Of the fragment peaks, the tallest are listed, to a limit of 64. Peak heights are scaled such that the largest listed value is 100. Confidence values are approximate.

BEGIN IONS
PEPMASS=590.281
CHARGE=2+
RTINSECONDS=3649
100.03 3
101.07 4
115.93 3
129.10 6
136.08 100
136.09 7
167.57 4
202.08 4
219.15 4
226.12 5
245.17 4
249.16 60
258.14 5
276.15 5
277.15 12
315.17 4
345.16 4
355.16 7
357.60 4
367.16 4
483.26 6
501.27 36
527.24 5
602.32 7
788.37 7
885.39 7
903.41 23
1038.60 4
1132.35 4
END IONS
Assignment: YLDDATPQEK
Reliability: 99%
Modifications: none
Molecular formula: C51H78N12O20
Calculated mass: 1178.5455 Da
Cleavages seen: 5 of 9
Measured neutral mass: 1178.547 Da
Residues whose order the peaks leave open: Y1-L2, D4-A5, P7-Q8, E9-K10
Explained peaks: Y immonium at 136.08; a2 at 249.16; y4 at 501.27; y8 at 903.41; b2 at 277.15; internal PQE at 355.16; y5 at 602.32; y8-H2O at 885.39; y7 at 788.37; y1-H2O at 129.10; y4-H2O at 483.26; y2 at 276.15; y2-H2O at 258.14; internal PQ at 226.12; Q immonium at 101.07

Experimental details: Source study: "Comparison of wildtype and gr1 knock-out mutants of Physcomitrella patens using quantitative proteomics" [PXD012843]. The sample was taken from Physcomitrium patens. Experimental condition: material: protonema; treatment: low light; mixed genotypes: wild type background (plastid roGFP2 sensor line) and gr1 knockout. Peptides were produced with trypsin as the protease. Fragmentation was carried out by HCD, with Q Exactive as the instrument.